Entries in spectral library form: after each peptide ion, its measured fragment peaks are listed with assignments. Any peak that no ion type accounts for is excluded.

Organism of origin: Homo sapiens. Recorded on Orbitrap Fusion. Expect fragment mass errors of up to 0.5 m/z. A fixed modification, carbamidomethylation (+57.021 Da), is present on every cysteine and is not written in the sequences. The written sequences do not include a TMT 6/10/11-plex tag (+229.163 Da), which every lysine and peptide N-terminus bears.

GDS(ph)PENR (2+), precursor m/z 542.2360
175.1  5 = y1; 272.1  12 = y2-NH3; 289.1  49 = y2; 402.2  32 = b2;
471.2  97 = b3-H3PO4; 472.1  18 = b3-H3PO4 13C; 498.1  2 = y4-NH3; 515.2  100 = y4;
516.2  3 = y4 13C; 533.4  60 = prec-H2O++; 568.2  3 = b4-H3PO4; 569.1  9 = b3;
584.2  13 = y5-H3PO4; 664.2  6 = y5-H2O; 682.2  10 = y5; 697.2  45 = b5-H3PO4;
698.1  2 = b5-H3PO4 13C; 795.2  15 = b5; 811.3  6 = b6-H3PO4; 909.2  6 = b6
Confidence: 0.99